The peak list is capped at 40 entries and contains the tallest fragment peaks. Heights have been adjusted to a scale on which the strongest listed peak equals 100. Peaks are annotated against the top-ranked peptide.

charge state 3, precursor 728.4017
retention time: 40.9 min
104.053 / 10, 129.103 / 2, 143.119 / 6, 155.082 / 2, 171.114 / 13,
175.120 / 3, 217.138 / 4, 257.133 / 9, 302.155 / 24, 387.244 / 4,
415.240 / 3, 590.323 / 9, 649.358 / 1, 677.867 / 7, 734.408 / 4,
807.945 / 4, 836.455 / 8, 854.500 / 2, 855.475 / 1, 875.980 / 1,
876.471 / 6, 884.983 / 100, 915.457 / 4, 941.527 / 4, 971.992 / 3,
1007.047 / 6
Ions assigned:
m/z 104.053: immonium M
m/z 143.119: a2
m/z 155.082: int PG
m/z 171.114: b2
m/z 175.120: y1
m/z 302.155: b3
m/z 387.244: a4
m/z 415.240: b4
m/z 649.358: y12²⁺
m/z 677.867: y13²⁺
m/z 734.408: y14²⁺
m/z 807.945: y15²⁺
m/z 836.455: y16²⁺
m/z 854.500: y8
m/z 875.980: y17-H2O²⁺
m/z 876.471: y17-NH3²⁺
m/z 884.983: y17²⁺
m/z 941.527: y18²⁺
m/z 1007.047: y19²⁺
Candidates, best first:
1. AVMIPGFLGSNIEGALNPARR, high, 99%
Modified residues: none
Chemical formula: C96H159N29O27S
Theoretical neutral mass: 2182.1681 Da
Matched intensity: 87%
Source protein: FMN-binding glutamate synthase family protein (C3Y92_08075, A0A4P6HPT4)
Protein positions: 413-433
Neutral mass: 2182.183 Da
Order not fixed by the main ion series: A1-V2, S10-E13, G14-R20

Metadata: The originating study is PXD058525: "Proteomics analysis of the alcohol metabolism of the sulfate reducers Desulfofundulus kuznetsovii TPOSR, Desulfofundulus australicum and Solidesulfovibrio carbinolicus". Recorded for this sample: material: cells; genotype: wild type; treatment: electron donor: methanol; dose: 20 mM; medium: sulfate basal medium with cobalt and vitamin B12; time: mid-exponential phase. Digestion protease: trypsin. How were the spectra acquired? On Orbitrap Exploris 480, using HCD.